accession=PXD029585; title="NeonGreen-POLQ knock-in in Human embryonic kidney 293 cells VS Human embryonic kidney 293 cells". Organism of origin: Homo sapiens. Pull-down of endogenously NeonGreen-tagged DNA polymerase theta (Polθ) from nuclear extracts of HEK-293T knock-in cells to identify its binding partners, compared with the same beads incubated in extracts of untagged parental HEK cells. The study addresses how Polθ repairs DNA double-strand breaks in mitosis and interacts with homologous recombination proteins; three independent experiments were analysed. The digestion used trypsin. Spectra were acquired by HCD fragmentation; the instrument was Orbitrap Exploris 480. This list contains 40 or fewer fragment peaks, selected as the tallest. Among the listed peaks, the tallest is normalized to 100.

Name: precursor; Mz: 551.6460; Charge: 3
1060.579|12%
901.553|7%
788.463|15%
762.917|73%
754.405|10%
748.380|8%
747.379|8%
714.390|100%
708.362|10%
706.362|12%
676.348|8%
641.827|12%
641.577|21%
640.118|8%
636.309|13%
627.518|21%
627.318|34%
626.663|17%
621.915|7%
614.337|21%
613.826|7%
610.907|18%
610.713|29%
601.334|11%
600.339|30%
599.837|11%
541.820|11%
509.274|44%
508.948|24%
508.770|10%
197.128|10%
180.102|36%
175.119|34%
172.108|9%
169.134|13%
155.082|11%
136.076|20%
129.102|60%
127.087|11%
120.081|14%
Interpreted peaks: 175.119 y1 +R, 1060.579 y10, 714.390 y13++ +PNR, 762.917 y14++ +P, 508.948 y14+++, 599.837 y11-H2O++, 600.339 y11-NH3++, 754.405 y14-NH3++, 120.081 Imm-F
Interpretation: KPPNRPGITFEIGAR - 0.90
PTMs: none
Chemical formula: C74H121N23O20
Theoretical neutral mass: 1651.9158 Da
Explained intensity: 37%
Backbone bonds with an ion: 4 of 14
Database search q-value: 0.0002
Order not shown by the fragments: P3-R5, P6-A14